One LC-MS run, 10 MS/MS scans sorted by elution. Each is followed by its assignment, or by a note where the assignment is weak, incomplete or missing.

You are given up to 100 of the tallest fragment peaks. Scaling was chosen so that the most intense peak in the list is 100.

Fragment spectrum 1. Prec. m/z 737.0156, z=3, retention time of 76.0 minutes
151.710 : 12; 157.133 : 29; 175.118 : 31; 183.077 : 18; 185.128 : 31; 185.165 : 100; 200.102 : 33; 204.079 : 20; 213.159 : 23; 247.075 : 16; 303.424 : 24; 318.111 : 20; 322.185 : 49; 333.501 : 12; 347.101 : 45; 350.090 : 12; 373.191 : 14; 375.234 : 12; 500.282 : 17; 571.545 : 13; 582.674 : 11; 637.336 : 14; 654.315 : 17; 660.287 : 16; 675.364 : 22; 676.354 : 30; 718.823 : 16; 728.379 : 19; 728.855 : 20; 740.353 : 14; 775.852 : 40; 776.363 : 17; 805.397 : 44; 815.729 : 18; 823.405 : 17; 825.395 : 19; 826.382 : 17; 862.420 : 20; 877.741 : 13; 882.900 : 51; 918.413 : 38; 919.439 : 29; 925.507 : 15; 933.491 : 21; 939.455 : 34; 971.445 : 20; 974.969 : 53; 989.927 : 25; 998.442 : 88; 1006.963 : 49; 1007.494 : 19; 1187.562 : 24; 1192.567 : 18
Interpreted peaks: y1 +R = 175.118, y3 +SI = 375.234, y6 +TAE = 676.354, y7 +E = 805.397, y8 +K = 933.491, y11++ +DQM = 654.315, y12++ +E = 718.823, y13++ +N = 775.852, y14++ +V = 825.395, y15++ +D = 882.900, y16++ +A = 918.413, y17++ +C[Carbamidomethyl] = 998.442, b2 +VI = 213.159, b3 +C[Carbamidomethyl] = 373.191, y17-NH3++ = 989.927, a2 = 185.165, int C[Carbamidomethyl]AD = 347.101
What it could be:
- VIC[Carbamidomethyl]ADVNEDQMKETAESIR with an M+1 precursor 0.99
Modifications: carbamidomethylation on C3 | Species: Bacillus atrophaeus | Observed mass: 2208.025 Da (M+1 peak)

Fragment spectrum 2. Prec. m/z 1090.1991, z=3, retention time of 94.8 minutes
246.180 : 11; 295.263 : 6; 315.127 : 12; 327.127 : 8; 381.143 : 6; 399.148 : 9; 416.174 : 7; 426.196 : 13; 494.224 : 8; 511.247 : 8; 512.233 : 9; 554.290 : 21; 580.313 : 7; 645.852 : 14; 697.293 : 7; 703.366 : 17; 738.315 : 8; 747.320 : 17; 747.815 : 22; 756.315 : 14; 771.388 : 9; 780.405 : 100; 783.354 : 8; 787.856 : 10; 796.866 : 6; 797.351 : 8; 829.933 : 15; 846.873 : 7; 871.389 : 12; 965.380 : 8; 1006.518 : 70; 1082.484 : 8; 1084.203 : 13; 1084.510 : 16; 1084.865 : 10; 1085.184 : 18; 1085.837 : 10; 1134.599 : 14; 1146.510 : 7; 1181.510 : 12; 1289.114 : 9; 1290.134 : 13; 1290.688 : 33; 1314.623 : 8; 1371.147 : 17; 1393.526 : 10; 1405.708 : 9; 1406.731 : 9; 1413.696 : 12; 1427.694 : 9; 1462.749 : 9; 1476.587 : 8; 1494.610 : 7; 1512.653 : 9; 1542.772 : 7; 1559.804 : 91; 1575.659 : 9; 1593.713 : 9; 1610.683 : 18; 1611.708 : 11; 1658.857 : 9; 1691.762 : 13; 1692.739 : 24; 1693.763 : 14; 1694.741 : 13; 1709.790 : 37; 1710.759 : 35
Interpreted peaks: y2 +VK = 246.180, y5 +NGY = 580.313, y9 = 1006.518, y10 +K = 1134.599, y12 +GV = 1290.688, y12++ = 645.852, y13 +N[Deamidated] = 1405.708, y13++ = 703.366, y14 +G = 1462.749, y15 +P = 1559.804, y15++ = 780.405, y16 +V = 1658.857, y16++ = 829.933, y24++ = 1289.114, b3 +QAD = 315.127, b4 +T = 416.174, b13++ = 756.315, b14 +V = 1610.683, b15 +V = 1709.790, y15-NH3 = 1542.772, y15-H2O++ = 771.388, b4-NH3 = 399.148, b5-H2O = 511.247, b5-NH3 = 512.233, b10-H2O = 1146.510, b12-NH3++ = 697.293, b13-NH3 = 1494.610, b13-H2O++ = 747.320, b13-NH3++ = 747.815, b14-NH3 = 1593.713, b14-H2O++ = 796.866, b14-NH3++ = 797.351, b15-H2O = 1691.762, b15-NH3 = 1692.739, b15-NH3++ = 846.873, precursor-H2O+++ = 1084.203, precursor-NH3+++ = 1084.510, int PGN[Deamidated]G = 327.127, int PGN[Deamidated]GV = 426.196, int PGN[Deamidated]GVK = 554.290
What it could be:
- QADTIYFTSHMDTVVPGN[Deamidated]GVKPTVENGYVK 0.90
Modifications: deamidation on N18 | Species: Bacillus atrophaeus | Observed mass: 3267.575 Da

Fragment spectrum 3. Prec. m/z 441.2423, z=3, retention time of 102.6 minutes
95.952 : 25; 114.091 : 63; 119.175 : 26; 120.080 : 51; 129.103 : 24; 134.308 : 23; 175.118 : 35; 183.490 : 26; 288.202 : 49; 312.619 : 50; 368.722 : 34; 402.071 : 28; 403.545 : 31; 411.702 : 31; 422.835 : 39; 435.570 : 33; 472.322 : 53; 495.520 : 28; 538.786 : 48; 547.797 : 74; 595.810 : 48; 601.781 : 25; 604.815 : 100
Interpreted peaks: y1 +R = 175.118, y2 +L = 288.202, y4 +AI = 472.322, y9++ = 547.797, y10++ +N = 604.815, y10+++ = 403.545, b5++ = 312.619, y9-H2O++ = 538.786, y10-H2O++ = 595.810, precursor-NH3+++ = 435.570
What it could be:
- LNKDDILAILR with a calcium ion in place of two protons (+37.947 Da); the site is not settled 0.90
Species: Bacillus atrophaeus | Observed mass: 1320.705 Da

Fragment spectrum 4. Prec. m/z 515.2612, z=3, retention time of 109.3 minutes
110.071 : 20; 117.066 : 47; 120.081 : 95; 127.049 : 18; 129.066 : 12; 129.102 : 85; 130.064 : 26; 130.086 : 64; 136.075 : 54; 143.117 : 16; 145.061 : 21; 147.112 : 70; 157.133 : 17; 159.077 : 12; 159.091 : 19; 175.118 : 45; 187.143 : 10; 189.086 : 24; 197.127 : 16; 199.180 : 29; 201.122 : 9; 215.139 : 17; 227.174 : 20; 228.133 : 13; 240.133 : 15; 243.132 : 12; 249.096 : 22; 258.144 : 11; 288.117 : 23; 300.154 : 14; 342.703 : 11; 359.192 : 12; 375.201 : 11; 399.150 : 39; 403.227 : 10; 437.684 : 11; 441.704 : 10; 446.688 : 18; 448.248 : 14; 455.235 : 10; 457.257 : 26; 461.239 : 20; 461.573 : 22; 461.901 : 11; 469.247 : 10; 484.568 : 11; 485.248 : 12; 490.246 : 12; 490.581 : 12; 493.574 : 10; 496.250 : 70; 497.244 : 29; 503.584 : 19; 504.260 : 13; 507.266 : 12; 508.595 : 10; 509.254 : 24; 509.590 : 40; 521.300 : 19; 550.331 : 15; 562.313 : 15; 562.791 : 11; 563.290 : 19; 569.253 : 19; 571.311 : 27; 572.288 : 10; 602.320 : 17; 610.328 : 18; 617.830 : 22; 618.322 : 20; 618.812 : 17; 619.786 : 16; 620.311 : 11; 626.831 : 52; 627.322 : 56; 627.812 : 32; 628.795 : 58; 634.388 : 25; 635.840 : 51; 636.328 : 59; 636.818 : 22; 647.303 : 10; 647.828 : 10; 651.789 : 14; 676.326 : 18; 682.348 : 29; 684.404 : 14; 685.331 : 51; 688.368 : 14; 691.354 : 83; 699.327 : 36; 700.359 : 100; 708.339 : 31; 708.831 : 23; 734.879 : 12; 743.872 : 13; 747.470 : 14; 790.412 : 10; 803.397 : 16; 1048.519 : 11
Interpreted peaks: y1 +K = 147.112, y4 +NFL = 521.300, y5 +I = 634.388, y6 +L = 747.470, y9++ +VE[Cation:Ca]K = 571.311, y10++ +E = 635.840, y11++ +E = 700.359, y12++ +S = 743.872, y12+++ = 496.250, b2 +GS = 145.061, b7++ = 399.150, b10++ +LIN = 569.253, b12++ +FL = 699.327, y1-H2O = 129.102, y1-NH3 = 130.086, y9-H2O++ = 562.313, y9-NH3++ = 562.791, y10-H2O++ = 626.831, y10-NH3++ = 627.322, y11-H2O++ = 691.354, y12-H2O++ = 734.879, b2-H2O = 127.049, b8-H2O++ = 446.688, a2 = 117.066, precursor-H2O+++ = 509.254, precursor-NH3+++ = 509.590, int INF = 375.201, immonium F = 120.081
What it could be:
- GSEEVEKLINFLK with a calcium ion in place of two protons (+37.947 Da) (unlocalised) 0.90
Species: Bacillus atrophaeus | Observed mass: 1542.762 Da

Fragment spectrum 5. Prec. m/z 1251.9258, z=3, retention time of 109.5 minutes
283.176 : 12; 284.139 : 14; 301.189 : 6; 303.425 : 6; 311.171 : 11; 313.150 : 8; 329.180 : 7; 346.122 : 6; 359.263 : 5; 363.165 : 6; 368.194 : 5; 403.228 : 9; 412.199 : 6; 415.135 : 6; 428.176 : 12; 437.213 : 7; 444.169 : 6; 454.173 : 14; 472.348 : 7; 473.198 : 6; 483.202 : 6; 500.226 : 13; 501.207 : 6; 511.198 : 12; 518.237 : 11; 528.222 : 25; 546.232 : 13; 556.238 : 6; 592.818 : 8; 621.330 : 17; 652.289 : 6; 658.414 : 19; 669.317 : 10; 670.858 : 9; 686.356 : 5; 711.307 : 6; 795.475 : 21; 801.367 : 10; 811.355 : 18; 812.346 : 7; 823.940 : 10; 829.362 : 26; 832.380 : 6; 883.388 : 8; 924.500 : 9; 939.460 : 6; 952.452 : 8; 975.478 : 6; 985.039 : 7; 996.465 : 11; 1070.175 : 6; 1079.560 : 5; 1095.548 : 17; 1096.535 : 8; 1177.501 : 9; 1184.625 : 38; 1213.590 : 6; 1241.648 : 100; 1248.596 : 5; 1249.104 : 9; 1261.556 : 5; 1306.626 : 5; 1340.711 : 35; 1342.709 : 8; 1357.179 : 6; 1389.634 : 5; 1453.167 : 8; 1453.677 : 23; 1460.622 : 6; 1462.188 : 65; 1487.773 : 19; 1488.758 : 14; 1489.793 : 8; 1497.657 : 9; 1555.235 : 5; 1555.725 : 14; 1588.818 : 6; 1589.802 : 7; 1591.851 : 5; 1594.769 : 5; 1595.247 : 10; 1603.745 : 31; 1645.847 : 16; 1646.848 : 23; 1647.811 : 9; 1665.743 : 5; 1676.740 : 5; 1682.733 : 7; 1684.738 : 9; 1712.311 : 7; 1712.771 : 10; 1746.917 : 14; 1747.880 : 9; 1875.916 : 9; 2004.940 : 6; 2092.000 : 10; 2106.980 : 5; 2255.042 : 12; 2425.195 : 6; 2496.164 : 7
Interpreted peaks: y3 +IVK = 359.263, y4 +I = 472.348, y6 +GE = 658.414, y7 +H = 795.475, y8 +E = 924.500, y10 +PY = 1184.625, y10++ = 592.818, y11 +G = 1241.648, y11++ = 621.330, y12 +V = 1340.711, y12++ = 670.858, y13 +F = 1487.773, y14 +T = 1588.818, y15 +G = 1645.847, y16 +T = 1746.917, y17 +E = 1875.916, y18 +E = 2004.940, y19 +S = 2092.000, y20 +Y = 2255.042, y22 +GI = 2425.195, y23 +A = 2496.164, y23++ = 1248.596, y27++ = 1462.188, y28++ +W = 1555.235, y29++ +P = 1603.745, y31++ +GC[Carbamidomethyl] = 1712.311, b4 = 329.180, b6 +GC[Carbamidomethyl] = 546.232, b8 +PW = 829.362, b15 = 1497.657, y27-H2O++ = 1453.167, y27-NH3++ = 1453.677, y29-H2O++ = 1594.769, y29-NH3++ = 1595.247, b4-H2O = 311.171, b5-H2O = 368.194, b6-H2O = 528.222, b8-H2O = 811.355, a6 = 518.237, a8 = 801.367, int PW = 284.139, int PNT = 313.150, int SEE = 346.122, int PNTD = 428.176, int HGEI = 437.213, int C[Carbamidomethyl]PW = 444.169, int PWPNTD = 711.307, y23++ 13C = 1249.104, y28++ 13C = 1555.725, y15 13C = 1646.848
What it could be:
- AGSIGC[Carbamidomethyl]PWPNTDAGIYSEETGTFVGPYEHGEIIVK with an M+2 precursor 0.99
Modifications: carbamidomethylation on C6 | Species: Bacillus atrophaeus | Observed mass: 3752.756 Da (M+2 peak)

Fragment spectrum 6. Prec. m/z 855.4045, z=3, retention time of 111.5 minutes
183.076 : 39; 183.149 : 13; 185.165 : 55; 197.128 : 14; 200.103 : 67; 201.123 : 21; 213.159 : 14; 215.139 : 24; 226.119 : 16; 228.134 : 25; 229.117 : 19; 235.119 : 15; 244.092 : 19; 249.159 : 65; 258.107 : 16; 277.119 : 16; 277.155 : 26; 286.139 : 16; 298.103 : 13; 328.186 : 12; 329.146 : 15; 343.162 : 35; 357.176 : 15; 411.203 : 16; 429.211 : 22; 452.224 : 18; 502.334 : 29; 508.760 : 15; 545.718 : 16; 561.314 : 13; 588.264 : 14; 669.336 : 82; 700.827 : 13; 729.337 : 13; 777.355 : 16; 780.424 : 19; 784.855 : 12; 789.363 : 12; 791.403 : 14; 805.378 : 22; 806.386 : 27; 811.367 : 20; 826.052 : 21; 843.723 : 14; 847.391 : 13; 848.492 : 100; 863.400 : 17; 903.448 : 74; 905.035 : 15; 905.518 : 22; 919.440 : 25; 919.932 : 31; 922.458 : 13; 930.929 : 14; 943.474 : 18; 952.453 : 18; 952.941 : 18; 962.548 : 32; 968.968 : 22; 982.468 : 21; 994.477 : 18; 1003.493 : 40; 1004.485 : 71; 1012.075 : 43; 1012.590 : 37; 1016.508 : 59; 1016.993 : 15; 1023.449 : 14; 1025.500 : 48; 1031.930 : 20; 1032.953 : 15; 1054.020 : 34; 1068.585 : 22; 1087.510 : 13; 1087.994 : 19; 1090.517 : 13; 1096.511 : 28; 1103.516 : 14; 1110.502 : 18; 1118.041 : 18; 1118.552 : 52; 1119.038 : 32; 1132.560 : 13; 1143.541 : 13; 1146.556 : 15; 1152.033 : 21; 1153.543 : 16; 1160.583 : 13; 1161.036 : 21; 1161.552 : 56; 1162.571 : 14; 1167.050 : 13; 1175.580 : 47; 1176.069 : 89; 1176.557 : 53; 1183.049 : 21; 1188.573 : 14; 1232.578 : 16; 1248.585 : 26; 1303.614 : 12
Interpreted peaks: y4 = 502.334, y6 +YD = 780.424, y7 +Y = 943.474, y9 +SM = 1161.552, y10 +S = 1248.585, y17++ = 1025.500, y19++ +GE = 1118.552, y20++ +E = 1183.049, b2 +AQ = 200.103, b3 +E = 329.146, y9-H2O = 1143.541, y17-H2O++ = 1016.508, y17-NH3++ = 1016.993, b2-NH3 = 183.076
What it could be:
- AQEGEPLTPELLSSMYYDLNKK with a potassium ion in place of a proton (+37.956 Da); the site is not settled 0.40
Observed mass: 2563.192 Da

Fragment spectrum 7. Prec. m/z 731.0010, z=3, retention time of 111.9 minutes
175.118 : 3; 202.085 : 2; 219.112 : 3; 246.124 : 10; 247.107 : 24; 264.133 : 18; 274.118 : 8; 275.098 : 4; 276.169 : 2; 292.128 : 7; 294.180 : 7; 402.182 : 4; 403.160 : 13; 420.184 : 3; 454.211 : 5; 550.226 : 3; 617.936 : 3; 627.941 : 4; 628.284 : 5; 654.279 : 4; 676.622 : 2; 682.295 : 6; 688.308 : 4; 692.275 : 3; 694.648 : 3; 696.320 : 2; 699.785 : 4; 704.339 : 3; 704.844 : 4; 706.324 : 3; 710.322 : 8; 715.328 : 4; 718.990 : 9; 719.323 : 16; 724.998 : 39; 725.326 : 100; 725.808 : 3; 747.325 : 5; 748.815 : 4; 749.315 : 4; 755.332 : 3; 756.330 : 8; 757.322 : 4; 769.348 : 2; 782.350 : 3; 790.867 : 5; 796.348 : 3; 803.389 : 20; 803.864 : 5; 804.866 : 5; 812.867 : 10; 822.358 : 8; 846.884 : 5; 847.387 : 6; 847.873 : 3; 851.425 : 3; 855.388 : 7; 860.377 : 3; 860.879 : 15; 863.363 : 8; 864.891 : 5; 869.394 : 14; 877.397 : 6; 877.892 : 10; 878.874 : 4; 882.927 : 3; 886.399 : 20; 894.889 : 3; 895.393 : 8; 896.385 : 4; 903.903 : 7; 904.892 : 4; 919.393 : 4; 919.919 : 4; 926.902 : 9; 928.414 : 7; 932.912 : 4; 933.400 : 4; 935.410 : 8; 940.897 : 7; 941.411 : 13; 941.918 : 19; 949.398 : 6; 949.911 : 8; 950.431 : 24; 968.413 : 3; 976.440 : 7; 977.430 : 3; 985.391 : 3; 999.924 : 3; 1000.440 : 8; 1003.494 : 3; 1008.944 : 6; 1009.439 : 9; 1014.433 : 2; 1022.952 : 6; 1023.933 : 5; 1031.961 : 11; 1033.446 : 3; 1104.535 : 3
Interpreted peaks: nothing assigned
What it could be: no peptide assigned
Observed mass: 2189.981 Da

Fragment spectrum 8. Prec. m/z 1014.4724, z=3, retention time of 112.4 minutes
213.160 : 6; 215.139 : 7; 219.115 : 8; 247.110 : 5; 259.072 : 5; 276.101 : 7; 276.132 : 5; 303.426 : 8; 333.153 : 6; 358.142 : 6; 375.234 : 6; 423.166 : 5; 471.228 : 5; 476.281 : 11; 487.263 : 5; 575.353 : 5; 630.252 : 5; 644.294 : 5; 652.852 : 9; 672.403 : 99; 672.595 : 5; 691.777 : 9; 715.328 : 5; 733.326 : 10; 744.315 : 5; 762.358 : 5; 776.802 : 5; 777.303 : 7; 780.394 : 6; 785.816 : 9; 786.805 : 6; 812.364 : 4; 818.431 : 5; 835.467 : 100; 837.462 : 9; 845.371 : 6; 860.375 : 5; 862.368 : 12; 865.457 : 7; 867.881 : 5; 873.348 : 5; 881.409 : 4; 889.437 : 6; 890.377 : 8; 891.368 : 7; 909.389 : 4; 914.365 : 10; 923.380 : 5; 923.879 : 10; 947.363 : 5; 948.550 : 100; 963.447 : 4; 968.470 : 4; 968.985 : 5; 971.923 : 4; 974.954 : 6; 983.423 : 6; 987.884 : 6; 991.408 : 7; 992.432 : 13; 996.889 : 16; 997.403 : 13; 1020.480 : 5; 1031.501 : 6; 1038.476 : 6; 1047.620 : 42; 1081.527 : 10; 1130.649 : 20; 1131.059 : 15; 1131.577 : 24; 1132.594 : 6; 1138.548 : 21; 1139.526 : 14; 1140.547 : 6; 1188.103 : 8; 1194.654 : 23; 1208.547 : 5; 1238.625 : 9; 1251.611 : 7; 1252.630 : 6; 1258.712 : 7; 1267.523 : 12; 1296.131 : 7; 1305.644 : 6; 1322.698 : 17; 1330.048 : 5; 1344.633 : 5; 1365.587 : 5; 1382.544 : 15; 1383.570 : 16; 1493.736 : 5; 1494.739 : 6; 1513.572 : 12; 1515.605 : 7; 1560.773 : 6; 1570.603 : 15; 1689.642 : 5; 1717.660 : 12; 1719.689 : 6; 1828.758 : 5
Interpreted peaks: y3 +SLR = 375.234, y4 +T = 476.281, y5 +V = 575.353, y6 +P = 672.403, y7 +Y = 835.467, y8 +I = 948.550, y9 +V = 1047.620, y10 +M[Oxidation] = 1194.654, y11 +Q = 1322.698, b6 = 733.326, b7 +E = 862.368, b8 +E = 991.408, b10 +FE = 1267.523, b11 +D = 1382.544, b11++ = 691.777, b12 +M = 1513.572, b13 +G = 1570.603, b13++ = 785.816, b14 +F = 1717.660, b15++ +Q = 923.380, b16++ +M[Oxidation] = 996.889, y7-NH3 = 818.431, y10-CH4SO = 1130.649, y11-CH4SO = 1258.712, y11-H2O++ = 652.852, b6-H2O = 715.328, b13-H2O++ = 776.802, b15-H2O++ = 914.365, b16-H2O++ = 987.884, int VI = 213.160, int M[Oxidation]V-CO = 219.115, int M[Oxidation]V = 247.110, int QM[Oxidation] = 276.101, int FQ = 276.132, int GFQ = 333.153, int FQM[Oxidation] = 423.166, b13-H2O++ 13C = 777.303, b15++ 13C = 923.879
What it could be:
- TPYYHAEEFEDMGFQM[Oxidation]VIYPVTSLR with an M+2 precursor 0.99
Modifications: oxidation on M16 | Species: Bacillus atrophaeus | Observed mass: 3040.395 Da (M+2 peak)

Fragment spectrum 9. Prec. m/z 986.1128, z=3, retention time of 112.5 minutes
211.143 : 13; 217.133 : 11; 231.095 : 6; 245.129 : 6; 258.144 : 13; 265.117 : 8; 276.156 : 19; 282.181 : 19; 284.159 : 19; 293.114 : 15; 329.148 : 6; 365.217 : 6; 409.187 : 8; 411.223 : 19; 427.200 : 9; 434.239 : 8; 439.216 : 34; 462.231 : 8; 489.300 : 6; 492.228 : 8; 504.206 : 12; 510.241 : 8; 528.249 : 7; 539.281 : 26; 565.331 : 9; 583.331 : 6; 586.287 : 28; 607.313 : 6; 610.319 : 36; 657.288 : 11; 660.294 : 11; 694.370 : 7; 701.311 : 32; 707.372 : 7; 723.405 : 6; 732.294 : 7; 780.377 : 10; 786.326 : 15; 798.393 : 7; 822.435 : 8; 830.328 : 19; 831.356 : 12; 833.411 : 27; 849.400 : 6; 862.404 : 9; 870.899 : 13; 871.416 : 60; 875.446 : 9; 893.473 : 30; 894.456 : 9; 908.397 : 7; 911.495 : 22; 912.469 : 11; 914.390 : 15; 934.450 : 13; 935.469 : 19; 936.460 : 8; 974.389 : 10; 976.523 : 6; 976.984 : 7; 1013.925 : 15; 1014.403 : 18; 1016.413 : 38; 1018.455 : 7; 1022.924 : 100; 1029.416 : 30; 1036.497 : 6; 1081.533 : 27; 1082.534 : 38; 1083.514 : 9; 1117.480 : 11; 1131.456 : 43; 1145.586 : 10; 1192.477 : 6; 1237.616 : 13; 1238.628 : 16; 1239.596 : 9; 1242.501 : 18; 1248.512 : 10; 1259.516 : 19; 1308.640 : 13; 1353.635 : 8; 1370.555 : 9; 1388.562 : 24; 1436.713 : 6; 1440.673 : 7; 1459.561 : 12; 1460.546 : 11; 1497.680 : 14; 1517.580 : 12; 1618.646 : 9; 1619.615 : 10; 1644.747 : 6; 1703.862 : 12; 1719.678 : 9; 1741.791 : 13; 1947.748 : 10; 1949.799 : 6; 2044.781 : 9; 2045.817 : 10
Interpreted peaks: y2 +EK = 276.156, y3 +Y = 439.216, y4 +F = 586.287, y5 +D = 701.311, y8 +DWE = 1131.456, y9 +Q = 1259.516, y10 +E = 1388.562, y11 +E = 1517.580, y12 +T = 1618.646, y13 +T = 1719.678, y15++ +PM = 974.389, y16++ +P = 1022.924, b9 = 911.495, y2-H2O = 258.144, y9-NH3 = 1242.501, y10-H2O = 1370.555, y16-H2O++ = 1013.925, y16-NH3++ = 1014.403, b3-H2O = 284.159, b6-H2O = 565.331, b7-H2O = 694.370, b8-H2O = 822.435, b9-H2O = 893.473, b9-NH3 = 894.456, int PLA = 282.181, int PLAE = 411.223, int PPMT = 427.200, int PPMTT = 528.249, int PLAEQ = 539.281, int PLAEQA = 610.319, int PPMTTE = 657.288
What it could be:
- TSIPLAEQAPPMTTEEQDWEDFYEK with an M+1 precursor 0.99
Modifications: none | Species: Bacillus atrophaeus | Observed mass: 2955.317 Da (M+1 peak)

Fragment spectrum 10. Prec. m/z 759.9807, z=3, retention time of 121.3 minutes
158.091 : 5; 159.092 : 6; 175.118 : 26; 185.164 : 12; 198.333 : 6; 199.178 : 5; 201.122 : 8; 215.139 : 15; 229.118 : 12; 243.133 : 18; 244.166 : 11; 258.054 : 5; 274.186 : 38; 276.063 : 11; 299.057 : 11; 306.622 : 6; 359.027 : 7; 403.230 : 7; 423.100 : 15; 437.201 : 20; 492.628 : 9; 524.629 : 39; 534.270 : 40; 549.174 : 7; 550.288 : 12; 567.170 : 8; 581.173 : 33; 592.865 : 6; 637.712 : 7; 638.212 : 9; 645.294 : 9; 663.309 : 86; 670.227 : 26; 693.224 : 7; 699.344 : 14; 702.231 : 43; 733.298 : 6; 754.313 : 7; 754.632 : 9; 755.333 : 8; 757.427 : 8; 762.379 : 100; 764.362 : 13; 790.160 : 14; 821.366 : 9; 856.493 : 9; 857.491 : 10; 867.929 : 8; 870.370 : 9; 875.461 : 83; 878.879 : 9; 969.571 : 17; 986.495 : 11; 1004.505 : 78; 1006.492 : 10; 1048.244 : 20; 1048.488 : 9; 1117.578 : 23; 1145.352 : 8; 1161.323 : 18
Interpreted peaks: y1 +R = 175.118, y2 +V = 274.186, y3 +E = 403.230, y4 +M = 534.270, y5 +E = 663.309, y6 +V = 762.379, y7 +L = 875.461, y8 +E = 1004.505, y9 +L = 1117.578, y13++ = 821.366, y14++ +D = 878.879, b2 +C[Carbamidomethyl]D = 276.063, b3 +M[Oxidation] = 423.100, b8 = 1048.244, b9 +L = 1161.323, y1-NH3 = 158.091, y5-H2O = 645.294, y8-H2O = 986.495, y9-H2O++ = 550.288, y12-NH3++ = 755.333, y14-NH3++ = 870.370, b2-H2O = 258.054, int VE-CO = 201.122, int LE-CO = 215.139, int VE = 229.118, int LE = 243.133
What it could be:
- C[Carbamidomethyl]DM[Oxidation]VDDEELLELVEMEVR plus a calcium ion in place of two protons (+37.947 Da), site not determined 0.90
Species: Bacillus atrophaeus | Observed mass: 2276.920 Da

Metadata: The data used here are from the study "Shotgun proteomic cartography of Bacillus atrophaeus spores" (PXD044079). This sample is of Bacillus atrophaeus ATCC 9372 origin. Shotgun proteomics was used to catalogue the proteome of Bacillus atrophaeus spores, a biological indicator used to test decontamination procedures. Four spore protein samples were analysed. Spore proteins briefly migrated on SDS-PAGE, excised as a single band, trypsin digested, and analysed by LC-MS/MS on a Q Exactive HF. The sample: strain: ATCC 9372; material: spores; extract: SDS-PAGE single band, trypsin digest. Digestion of the proteins employed trypsin. MS/MS acquired on Q Exactive HF.